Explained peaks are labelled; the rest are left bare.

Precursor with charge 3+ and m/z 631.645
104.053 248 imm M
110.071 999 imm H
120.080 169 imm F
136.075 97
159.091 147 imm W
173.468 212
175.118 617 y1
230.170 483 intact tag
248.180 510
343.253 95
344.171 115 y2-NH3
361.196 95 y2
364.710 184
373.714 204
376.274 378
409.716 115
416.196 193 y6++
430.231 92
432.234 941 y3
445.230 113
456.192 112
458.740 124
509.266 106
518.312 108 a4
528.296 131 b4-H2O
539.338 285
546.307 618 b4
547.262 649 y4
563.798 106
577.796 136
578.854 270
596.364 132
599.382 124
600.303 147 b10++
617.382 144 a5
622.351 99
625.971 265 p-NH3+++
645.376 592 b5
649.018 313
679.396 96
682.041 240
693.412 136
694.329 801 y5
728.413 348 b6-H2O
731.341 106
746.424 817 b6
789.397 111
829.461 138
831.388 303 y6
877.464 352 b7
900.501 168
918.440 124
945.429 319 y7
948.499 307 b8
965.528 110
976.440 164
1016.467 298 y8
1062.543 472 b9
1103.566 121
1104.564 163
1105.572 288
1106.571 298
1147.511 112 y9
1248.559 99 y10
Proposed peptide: [+229.1629]-TGGTVTMANHFN[+0.9840]AWR (prob. 99%)
Modifications: a TMT 6/10/11-plex tag on the N-terminus and deamidation on N12; Formula: C80[13C]4H126N23[15N]O24S; Bond coverage: 11 of 14; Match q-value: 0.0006; Protein's organism: Chaetomium thermophilum; Observed mass: 1891.913 Da

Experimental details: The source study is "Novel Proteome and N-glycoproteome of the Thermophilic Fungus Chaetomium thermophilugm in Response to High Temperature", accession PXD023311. The biological material was derived from Thermochaetoides thermophila. Conditions of this sample: strain: CGMCC 3.17990; material: mycelium; medium: CCM medium; time: 3 days growth; temperature: 30, 50 and 55 °C mixed in one TMT set; fraction: 11. Proteolytic enzyme: trypsin. Precursors were fragmented using HCD; instrument: Q Exactive Plus.